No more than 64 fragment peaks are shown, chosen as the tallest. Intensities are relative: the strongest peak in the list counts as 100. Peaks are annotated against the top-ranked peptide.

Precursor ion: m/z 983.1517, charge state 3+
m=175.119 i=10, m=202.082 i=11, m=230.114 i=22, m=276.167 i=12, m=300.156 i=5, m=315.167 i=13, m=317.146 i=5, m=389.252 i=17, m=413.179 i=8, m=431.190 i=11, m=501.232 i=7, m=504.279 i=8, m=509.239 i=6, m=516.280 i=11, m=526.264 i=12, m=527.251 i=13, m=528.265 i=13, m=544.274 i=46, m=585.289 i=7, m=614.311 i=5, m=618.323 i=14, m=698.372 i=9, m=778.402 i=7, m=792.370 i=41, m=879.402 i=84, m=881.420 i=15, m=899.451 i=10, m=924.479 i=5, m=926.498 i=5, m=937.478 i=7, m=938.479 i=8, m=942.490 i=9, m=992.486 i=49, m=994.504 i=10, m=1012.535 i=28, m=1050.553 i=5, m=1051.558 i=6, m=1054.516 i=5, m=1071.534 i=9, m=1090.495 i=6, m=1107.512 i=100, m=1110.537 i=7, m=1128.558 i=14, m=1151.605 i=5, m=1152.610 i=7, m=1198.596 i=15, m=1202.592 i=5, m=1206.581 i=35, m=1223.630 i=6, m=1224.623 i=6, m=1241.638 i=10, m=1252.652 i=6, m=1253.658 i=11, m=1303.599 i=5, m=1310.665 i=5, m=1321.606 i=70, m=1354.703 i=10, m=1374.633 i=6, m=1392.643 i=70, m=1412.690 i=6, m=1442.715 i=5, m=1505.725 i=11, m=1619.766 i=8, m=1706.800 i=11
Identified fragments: 175.119: y1 | 276.167: y2 | 389.252: y3 | 504.279: y4 | 618.323: y5 | 792.370: y6 | 879.402: y7 | 992.486: y8 | 1107.512: y9 | 1206.581: y10 | 1321.606: y11 | 1392.643: y12 | 1505.725: y13 | 1619.766: y14 | 1706.800: y15 | 1202.592: y22^2 | 230.114: b2 | 317.146: b3 | 431.190: b4 | 544.274: b5 | 942.490: b9 | 1071.534: b10 | 1128.558: b11 | 1241.638: b12 | 1442.715: b14 | 1090.495: y9-NH3 | 1303.599: y11-H2O | 1374.633: y12-H2O | 413.179: b4-H2O | 526.264: b5-H2O | 527.251: b5-NH3 | 924.479: b9-H2O | 1054.516: b10-NH3 | 1110.537: b11-H2O | 1223.630: b12-H2O | 1224.623: b12-NH3 | 1310.665: b13-H2O | 516.280: a5 | 202.082: int(SN) | 300.156: int(LEG) | 315.167: int(SNL) | 528.265: int(PTSLE) | 585.289: int(PTSLEG)
Proposed sequence: TQSNLPTSLEGLSNLADVDLSC[+71.0371]NDLTR (prob. 0.90)
Elemental formula: C121H203N35O48S | Calculated monoisotopic mass: 2946.4240 Da | Error: +3.1 ppm | Explained intensity: 81% | Cleavages seen: 22 of 26 | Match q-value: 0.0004 | From protein: Protein flightless-1 homolog (FLII, Q13045) | Location: 211-237 | Protein's organism: Homo sapiens | Order not shown by the fragments: T1-Q2, P6-L9

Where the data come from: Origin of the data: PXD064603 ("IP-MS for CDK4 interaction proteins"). The specimen is from Homo sapiens. Protease for the digest: trypsin. Spectra were recorded on Orbitrap Fusion Lumos using HCD fragmentation.